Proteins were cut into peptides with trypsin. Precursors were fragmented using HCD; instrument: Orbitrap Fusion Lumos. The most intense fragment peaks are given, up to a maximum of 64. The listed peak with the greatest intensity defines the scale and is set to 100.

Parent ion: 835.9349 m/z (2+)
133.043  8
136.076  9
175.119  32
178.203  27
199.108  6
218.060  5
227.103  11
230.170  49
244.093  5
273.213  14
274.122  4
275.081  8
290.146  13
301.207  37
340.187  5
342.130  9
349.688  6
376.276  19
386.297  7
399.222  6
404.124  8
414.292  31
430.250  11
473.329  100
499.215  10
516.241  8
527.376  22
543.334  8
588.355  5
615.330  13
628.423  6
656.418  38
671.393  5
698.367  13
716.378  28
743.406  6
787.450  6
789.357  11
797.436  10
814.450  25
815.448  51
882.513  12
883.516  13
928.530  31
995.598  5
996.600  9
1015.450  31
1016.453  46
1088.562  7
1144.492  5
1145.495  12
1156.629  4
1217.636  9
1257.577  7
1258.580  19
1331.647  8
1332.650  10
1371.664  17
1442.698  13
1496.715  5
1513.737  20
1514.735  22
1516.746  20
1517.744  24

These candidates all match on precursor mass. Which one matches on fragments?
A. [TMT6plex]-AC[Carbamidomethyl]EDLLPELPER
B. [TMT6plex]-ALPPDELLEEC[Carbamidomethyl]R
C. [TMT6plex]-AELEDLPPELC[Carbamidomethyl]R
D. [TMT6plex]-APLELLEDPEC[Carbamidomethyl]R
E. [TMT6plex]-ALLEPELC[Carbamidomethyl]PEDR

E fits best. b and y ions that find a matching peak: 2 for A, 4 for B, 4 for C, 4 for D and 13 for E.

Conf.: confident, 99%
Marked peaks: 230.170: tag ion; 656.418: b4; 301.207: b1; 175.119: y1; 1015.450: y8; 414.292: b2; 527.376: b3; 273.213: a1; 290.146: y2; 882.513: b6; 789.357: y6; 499.215: y4-NH3; 342.130: internal PED; 133.043: imm. C(cam); 516.241: y4; 386.297: a2; 1257.577: y10; 628.423: a4; 1144.492: y9; 340.187: internal LEP; 995.598: b7
Another precursor seems to contribute: [TMT6plex]-EQGATVLC[Carbamidomethyl]GGEVYVPEDPK[TMT6plex], 3+, precursor 836.10. Ions: 376.276: y1; 473.329: y2; 588.355: y3; 615.330: b4; 716.378: b5; 814.450: y5; 815.448: b6; 928.530: b7; 1088.562: b8; 1331.647: b11